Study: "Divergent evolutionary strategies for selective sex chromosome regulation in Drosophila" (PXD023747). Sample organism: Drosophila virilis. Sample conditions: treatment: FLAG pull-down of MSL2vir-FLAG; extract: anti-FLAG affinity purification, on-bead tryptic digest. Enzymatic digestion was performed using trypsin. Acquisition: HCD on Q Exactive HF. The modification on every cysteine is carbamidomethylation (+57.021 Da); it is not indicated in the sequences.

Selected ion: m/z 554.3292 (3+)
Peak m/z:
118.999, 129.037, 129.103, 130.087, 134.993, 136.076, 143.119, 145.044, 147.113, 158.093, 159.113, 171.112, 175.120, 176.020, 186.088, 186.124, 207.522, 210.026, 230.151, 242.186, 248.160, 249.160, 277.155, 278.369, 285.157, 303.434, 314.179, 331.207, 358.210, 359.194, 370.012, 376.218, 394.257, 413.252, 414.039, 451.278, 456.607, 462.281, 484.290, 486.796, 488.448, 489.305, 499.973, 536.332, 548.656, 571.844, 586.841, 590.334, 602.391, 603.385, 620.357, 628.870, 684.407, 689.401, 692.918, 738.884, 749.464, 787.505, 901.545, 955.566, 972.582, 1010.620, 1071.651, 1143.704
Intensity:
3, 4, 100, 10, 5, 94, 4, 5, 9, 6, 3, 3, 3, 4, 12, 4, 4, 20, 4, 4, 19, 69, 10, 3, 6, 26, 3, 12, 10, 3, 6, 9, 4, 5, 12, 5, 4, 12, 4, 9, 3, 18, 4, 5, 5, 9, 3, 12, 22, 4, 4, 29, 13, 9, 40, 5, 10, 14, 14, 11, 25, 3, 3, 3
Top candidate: YLKNAVANGKLIQTK
Certainty: almost certain
Calculated mass: 1659.9672 Da | Cleavages seen: 13 of 14 | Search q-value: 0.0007 | Order not fixed by the main ion series: G9-K10
What each peak is: 129.103 = y1-H2O, 130.087 = y1-NH3, 136.076 = immonium Y, 143.119 = internal AV-CO, 147.113 = y1, 158.093 = internal NA-CO, 171.112 = internal AV, 186.088 = internal NA, 186.124 = internal GK, 230.151 = y2-H2O, 242.186 = internal LK, 248.160 = y2, 249.160 = a2, 277.155 = b2, 285.157 = internal NAV, 358.210 = y3-H2O, 359.194 = y3-NH3, 376.218 = y3, 394.257 = y7^2, 413.252 = internal KNAV, 451.278 = y8^2, 462.281 = y13^3, 486.796 = y9^2, 489.305 = y4, 499.973 = y14^3, 536.332 = y10^2, 548.656 = prec-NH3^3, 571.844 = y11^2, 586.841 = b11^2, 590.334 = b5, 602.391 = y5, 620.357 = y12-NH3^2, 628.870 = y12^2, 684.407 = y13-NH3^2, 689.401 = b6, 692.918 = y13^2, 749.464 = y14^2, 787.505 = y7, 901.545 = y8, 955.566 = y9-NH3, 972.582 = y9, 1071.651 = y10